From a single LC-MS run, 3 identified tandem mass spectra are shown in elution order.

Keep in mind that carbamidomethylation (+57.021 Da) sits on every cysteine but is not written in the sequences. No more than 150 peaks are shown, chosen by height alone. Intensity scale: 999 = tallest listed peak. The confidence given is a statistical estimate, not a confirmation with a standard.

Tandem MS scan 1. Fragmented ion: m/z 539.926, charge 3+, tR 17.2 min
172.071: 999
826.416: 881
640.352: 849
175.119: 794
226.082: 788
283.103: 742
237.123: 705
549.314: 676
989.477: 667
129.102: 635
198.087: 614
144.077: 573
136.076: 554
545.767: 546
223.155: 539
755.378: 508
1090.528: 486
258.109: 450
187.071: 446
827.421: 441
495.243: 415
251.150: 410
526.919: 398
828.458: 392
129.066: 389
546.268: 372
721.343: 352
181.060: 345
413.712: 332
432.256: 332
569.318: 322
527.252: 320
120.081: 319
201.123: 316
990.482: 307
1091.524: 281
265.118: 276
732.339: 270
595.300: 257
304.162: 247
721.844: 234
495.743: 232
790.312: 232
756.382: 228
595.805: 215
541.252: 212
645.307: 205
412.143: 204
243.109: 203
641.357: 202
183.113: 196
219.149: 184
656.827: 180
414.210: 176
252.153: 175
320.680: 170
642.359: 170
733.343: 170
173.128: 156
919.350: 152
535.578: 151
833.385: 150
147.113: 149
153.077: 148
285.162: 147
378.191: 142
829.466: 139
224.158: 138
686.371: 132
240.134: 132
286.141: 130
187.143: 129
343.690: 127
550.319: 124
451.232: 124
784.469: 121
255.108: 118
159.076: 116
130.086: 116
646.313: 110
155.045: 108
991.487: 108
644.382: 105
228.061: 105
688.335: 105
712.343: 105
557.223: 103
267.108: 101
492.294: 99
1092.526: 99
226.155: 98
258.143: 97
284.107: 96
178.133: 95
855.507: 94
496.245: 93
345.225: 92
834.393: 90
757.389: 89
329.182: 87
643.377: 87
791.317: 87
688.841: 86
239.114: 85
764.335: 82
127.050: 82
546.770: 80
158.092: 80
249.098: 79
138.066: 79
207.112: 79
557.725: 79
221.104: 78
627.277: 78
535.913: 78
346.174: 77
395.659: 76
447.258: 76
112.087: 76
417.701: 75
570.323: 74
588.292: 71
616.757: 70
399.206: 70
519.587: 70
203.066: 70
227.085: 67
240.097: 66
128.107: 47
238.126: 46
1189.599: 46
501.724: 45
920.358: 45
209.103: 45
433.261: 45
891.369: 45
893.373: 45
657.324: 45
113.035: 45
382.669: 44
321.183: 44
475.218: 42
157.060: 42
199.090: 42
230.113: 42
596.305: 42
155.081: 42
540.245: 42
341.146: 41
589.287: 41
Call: [Carbamyl]-QAGEVTYADAHKER
P(correct): 99%
Explained peaks: 175.119 y1 | 304.162 y2 | 432.256 y3 | 569.318 y4 | 285.162 y4++ | 640.352 y5 | 320.680 y5++ | 755.378 y6 | 378.191 y6++ | 826.416 y7 | 413.712 y7++ | 989.477 y8 | 495.243 y8++ | 1090.528 y9 | 545.767 y9++ | 1189.599 y10 | 595.300 y10++ | 688.335 y12++ | 172.071 b1 | 243.109 b2 | 158.092 y1-NH3 | 226.082 b2-NH3 | 283.103 b3-NH3 | 412.143 b4-NH3 | 144.077 a1 | 129.066 internal AG | 159.076 internal GE-CO | 173.128 internal VT-CO | 183.113 internal VT-H2O | 187.071 internal GE | 201.123 internal VT | 209.103 internal AH | 237.123 internal TY-CO | 240.097 internal AGE-H2O | 240.134 internal KE-H2O | 258.109 internal AGE | 258.143 internal KE | 265.118 internal TY | 286.141 internal GEV | 112.087 imm(R-NH3) | 136.076 imm(Y) | 227.085 b2-NH3 isotope | 238.126 internal TY-CO isotope | 284.107 b3-NH3 isotope | 321.183 y5++ isotope | 414.210 y7++ isotope | 433.261 y3 isotope | 495.743 y8++ isotope | 496.245 y8++ 2nd isotope | 546.268 y9++ isotope | 546.770 y9++ 2nd isotope | 570.323 y4 isotope | 595.805 y10++ isotope | 596.305 y10++ 2nd isotope | 641.357 y5 isotope | 642.359 y5 2nd isotope | 688.841 y12++ isotope | 756.382 y6 isotope | 757.389 y6 2nd isotope | 827.421 y7 isotope | 990.482 y8 isotope | 991.487 y8 2nd isotope | 1091.524 y9 isotope | 1092.526 y9 2nd isotope

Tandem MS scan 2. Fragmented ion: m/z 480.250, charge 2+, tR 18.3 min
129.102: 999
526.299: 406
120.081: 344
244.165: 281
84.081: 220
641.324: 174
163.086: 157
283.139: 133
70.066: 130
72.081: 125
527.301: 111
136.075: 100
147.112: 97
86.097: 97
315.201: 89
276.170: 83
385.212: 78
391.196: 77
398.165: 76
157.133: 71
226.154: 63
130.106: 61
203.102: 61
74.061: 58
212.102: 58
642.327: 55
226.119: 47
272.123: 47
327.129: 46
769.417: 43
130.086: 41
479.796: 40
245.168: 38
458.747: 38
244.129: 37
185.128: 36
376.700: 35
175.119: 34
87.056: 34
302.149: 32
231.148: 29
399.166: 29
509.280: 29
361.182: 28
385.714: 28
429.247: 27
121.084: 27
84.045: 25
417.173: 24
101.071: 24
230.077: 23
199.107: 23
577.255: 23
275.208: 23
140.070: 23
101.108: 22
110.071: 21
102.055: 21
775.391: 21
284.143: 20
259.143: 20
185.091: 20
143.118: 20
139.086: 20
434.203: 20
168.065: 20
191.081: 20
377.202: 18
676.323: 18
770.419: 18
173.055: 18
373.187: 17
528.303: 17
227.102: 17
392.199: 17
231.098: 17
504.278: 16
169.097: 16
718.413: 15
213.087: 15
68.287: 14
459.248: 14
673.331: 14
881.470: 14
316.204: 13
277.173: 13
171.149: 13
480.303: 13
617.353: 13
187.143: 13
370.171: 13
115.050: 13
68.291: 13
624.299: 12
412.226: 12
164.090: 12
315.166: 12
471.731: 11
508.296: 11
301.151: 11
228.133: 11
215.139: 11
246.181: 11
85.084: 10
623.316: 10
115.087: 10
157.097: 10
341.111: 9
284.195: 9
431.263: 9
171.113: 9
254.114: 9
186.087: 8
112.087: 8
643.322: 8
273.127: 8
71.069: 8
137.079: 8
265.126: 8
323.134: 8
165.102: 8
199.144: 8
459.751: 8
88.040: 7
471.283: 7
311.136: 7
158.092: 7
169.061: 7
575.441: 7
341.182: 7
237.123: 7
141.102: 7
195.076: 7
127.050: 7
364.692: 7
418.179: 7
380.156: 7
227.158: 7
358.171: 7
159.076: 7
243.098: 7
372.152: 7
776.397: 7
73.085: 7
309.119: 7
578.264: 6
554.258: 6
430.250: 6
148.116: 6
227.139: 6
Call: [Carbamyl]-FKDPNAPK
P(correct): 99%
Explained peaks: 147.112 y1 | 244.165 y2 | 315.201 y3 | 429.247 y4 | 526.299 y5 | 641.324 y6 | 769.417 y7 | 385.212 y7++ | 191.081 b1 | 434.203 b3 | 129.102 y1-H2O | 130.086 y1-NH3 | 226.154 y2-H2O | 227.139 y2-NH3 | 623.316 y6-H2O | 624.299 y6-NH3 | 376.700 y7-NH3++ | 302.149 b2-NH3 | 417.173 b3-NH3 | 163.086 a1 | 283.139 internal PNA | 327.129 internal DPN | 341.182 internal KDP | 398.165 internal DPNA | 70.066 imm(P) | 84.081 imm(K-NH3) | 87.056 imm(N) | 88.040 imm(D) | 101.108 imm(K) | 120.081 imm(F) | 71.069 imm(P) isotope | 85.084 imm(K-NH3) isotope | 121.084 imm(F) isotope | 130.106 y1-H2O isotope | 148.116 y1 isotope | 164.090 a1 isotope | 227.158 y2-H2O isotope | 245.168 y2 isotope | 284.143 internal PNA isotope | 316.204 y3 isotope | 377.202 y7-NH3++ isotope | 385.714 y7++ isotope | 399.166 internal DPNA isotope | 418.179 b3-NH3 isotope | 430.250 y4 isotope | 527.301 y5 isotope | 528.303 y5 2nd isotope | 642.327 y6 isotope | 770.419 y7 isotope

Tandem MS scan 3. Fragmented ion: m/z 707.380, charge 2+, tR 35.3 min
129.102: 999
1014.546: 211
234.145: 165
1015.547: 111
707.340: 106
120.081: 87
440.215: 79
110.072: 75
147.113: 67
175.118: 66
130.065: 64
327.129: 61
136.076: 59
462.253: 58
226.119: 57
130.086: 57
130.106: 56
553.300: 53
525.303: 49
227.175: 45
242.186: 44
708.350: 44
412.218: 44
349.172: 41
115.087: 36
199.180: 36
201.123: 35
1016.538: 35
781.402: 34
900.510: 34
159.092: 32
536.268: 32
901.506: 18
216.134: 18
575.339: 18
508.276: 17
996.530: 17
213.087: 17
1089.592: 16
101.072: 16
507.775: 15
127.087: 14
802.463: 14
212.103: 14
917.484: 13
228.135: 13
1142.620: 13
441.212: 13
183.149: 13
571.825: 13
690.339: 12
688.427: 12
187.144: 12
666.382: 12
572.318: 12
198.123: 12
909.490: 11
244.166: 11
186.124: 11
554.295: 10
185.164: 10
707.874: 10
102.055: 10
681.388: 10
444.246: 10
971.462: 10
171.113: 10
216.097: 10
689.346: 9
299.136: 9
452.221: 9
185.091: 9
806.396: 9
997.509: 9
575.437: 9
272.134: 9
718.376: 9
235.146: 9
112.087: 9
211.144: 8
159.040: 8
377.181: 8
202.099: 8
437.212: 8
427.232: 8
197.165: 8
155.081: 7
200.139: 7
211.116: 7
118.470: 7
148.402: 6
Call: [Carbamyl]-DIKPDNLLLDSK
P(correct): 99%
Explained peaks: 147.113 y1 | 234.145 y2 | 349.172 y3 | 462.253 y4 | 575.339 y5 | 688.427 y6 | 802.463 y7 | 917.484 y8 | 1014.546 y9 | 507.775 y9++ | 1142.620 y10 | 571.825 y10++ | 159.040 b1 | 129.102 y1-H2O | 130.086 y1-NH3 | 216.134 y2-H2O | 444.246 y4-H2O | 996.530 y9-H2O | 997.509 y9-NH3 | 327.129 internal PDN | 440.215 internal PDNL | 553.300 internal PDNLL | 666.382 internal PDNLLL | 130.106 y1-H2O isotope | 235.146 y2 isotope | 508.276 y9++ isotope | 1015.547 y9 isotope

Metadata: Organism(s): Homo sapiens. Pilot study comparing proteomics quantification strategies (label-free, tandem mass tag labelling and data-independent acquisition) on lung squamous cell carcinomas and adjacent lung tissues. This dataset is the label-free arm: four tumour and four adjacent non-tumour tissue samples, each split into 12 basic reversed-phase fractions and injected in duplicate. Sample conditions: material: lung tissue; clinical group: lung squamous cell carcinoma tumor; method: label-free LC-MS/MS, Q Exactive, basic reversed-phase fractionation; fraction: bRPLC fraction 10. The enzyme used for digestion was trypsin. The fragmentation method was HCD.